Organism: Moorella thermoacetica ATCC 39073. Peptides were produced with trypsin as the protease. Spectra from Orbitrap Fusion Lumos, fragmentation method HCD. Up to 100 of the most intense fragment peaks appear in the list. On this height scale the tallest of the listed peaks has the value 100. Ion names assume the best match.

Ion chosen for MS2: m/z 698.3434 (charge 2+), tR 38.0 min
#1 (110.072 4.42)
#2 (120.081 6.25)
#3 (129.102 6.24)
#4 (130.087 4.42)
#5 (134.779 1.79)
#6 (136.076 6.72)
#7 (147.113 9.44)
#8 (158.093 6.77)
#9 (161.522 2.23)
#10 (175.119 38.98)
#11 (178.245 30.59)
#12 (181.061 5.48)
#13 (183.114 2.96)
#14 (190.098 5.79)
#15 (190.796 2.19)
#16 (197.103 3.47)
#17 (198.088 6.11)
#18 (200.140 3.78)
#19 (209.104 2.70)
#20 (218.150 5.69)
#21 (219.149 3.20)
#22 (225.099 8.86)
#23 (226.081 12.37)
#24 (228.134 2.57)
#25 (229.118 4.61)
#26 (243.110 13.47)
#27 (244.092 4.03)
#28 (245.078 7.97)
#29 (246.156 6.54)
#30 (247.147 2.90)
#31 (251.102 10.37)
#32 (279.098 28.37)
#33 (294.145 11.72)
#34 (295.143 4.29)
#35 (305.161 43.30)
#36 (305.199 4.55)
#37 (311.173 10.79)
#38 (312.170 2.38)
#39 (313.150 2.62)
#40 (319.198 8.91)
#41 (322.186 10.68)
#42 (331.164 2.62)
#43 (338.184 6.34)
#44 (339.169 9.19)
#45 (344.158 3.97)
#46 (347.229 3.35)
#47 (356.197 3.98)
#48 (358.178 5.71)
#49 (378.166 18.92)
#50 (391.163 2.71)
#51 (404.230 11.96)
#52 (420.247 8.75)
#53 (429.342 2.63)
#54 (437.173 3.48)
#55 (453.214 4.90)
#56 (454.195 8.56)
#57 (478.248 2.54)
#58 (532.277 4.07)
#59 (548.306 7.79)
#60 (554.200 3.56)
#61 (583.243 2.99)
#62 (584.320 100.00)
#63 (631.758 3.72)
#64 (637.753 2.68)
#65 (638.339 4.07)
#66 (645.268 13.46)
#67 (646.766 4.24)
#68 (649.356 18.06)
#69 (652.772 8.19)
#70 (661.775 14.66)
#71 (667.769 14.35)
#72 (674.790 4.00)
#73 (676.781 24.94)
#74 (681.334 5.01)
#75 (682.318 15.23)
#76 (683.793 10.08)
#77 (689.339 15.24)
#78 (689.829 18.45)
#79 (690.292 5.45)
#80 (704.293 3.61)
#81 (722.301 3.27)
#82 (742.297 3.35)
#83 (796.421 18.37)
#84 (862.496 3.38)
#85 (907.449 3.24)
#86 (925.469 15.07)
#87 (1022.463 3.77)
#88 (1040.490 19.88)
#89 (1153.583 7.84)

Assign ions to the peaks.
147.113: y1 +K, 218.150: y2 +A, 319.198: y3 +T, 420.247: y4 +T, 548.306: y5 +Q, 649.356: y6 +T, 796.421: y7 +F, 925.469: y8 +E, 1040.490: y9 +D, 1153.583: y10 +I, 243.110: b2 +QN, 356.197: b3 +I, 129.102: y1-H2O, 130.087: y1-NH3, 200.140: y2-H2O, 907.449: y8-H2O, 1022.463: y9-H2O, 225.099: b2-H2O, 226.081: b2-NH3, 338.184: b3-H2O, 339.169: b3-NH3, 453.214: b4-H2O, 454.195: b4-NH3, 583.243: b5-NH3, 689.339: parent-H2O++, 689.829: parent-NH3++, 313.150: int. TQT-H2O, 331.164: int. TQT, 378.166: int. EFT, 120.081: immonium F

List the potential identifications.
QNIDEFTQTTAK (firm, 99%)